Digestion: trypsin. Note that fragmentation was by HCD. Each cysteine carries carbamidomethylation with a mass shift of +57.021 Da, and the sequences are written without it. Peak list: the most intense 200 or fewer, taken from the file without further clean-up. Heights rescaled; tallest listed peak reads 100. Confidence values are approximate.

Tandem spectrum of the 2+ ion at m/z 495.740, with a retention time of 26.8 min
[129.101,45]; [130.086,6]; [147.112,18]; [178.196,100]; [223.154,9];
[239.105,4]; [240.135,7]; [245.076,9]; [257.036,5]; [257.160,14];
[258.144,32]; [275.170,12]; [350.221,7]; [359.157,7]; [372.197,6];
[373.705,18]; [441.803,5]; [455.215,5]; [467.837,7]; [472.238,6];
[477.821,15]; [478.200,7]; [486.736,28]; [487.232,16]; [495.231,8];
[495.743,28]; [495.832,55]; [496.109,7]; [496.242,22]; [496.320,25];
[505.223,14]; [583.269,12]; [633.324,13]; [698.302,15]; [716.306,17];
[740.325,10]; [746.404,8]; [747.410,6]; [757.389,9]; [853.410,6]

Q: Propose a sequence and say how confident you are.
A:
  EDLKDDQK (firm)

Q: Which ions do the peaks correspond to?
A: 147.112 y1 +K, 275.170 y2 +Q, 505.223 y4 +DD, 633.324 y5 +K, 746.404 y6 +L, 373.705 y6 2+, 245.076 b2 +ED, 716.306 b6, 129.101 y1-H2O, 130.086 y1-NH3, 257.160 y2-H2O, 258.144 y2-NH3, 583.269 b5-H2O, 698.302 b6-H2O, 486.736 precursor-H2O 2+, 495.743 precursor 2+, 359.157 internal KDD, 472.238 internal DLKD, 496.242 precursor 2+ isotope, 747.410 y6 isotope

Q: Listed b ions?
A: b2 and b6.

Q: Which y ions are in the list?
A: y1, y2, y4, y5 and y6.

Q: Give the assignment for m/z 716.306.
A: m/z 716.306 represents b6, namely the first 6 residues (EDLKDD), charge 1+.

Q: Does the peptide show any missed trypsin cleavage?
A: 1 altogether: after K4.